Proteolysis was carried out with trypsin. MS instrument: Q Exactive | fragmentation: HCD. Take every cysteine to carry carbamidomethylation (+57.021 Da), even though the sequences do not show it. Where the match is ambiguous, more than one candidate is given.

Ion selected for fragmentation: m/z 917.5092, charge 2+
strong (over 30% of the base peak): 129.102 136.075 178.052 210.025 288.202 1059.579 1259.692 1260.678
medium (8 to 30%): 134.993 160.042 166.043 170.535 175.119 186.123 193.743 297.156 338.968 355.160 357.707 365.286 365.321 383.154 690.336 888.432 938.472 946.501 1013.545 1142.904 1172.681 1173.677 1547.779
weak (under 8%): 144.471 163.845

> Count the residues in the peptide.
16 residues long.

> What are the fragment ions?
ion	m/z
y2	288.202
y9	1059.579
y11	1259.692
y1	175.119
y8	946.501
y6	690.336
b2	186.123
b3-H2O	297.156

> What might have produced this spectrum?
GKEFLSIIQKAESDLR (prob. 99%)

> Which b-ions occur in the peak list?
b2.

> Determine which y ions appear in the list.
y1, y2, y6, y8, y9 and y11.

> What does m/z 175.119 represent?
Peak at m/z 175.119, assigned y1: the last residue (R), charge 1+.